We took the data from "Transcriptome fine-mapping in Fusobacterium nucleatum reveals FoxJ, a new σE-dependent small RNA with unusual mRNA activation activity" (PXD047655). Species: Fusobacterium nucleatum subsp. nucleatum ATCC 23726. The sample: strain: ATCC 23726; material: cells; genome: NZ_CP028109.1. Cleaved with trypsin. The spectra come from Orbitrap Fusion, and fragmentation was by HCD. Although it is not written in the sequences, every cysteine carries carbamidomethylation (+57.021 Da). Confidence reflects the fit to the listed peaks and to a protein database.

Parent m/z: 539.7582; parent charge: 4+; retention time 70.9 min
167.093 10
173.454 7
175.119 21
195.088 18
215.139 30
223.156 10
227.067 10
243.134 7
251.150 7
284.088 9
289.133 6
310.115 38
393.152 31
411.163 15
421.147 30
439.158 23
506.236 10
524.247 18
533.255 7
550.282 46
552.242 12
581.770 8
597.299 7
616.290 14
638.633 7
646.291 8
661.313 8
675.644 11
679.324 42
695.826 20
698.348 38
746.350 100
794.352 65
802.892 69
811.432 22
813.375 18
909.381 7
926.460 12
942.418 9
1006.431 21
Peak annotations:
746.350	y12++
802.892	y13++
794.352	y6
550.282	y4
679.324	y5
310.115	DGH internal
215.139	a2
439.158	EDGH internal
175.119	y1
1006.431	y8
695.826	y11++
195.088	GH internal
524.247	a5
552.242	b5
223.156	HI-CO internal
167.093	GH-CO internal
581.770	y9++
646.291	y10++
533.255	y4-NH3
909.381	y7
638.633	y16+++
243.134	b2
251.150	HI internal
289.133	y2-NH3
Likeliest peptide: LEDGHITVERPN(+0.98)DEPFMR - very high, 99%
Precursor error: +1.5 ppm; Share of listed intensity explained: 71%; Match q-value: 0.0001; Protein: Large ribosomal subunit protein uL6 (rplF, Q8RIH1); Organism: Fusobacterium nucleatum; Measured neutral mass: 2155.004 Da; Residues whose order the peaks leave open: L1-E2, D3-H5, P15-M17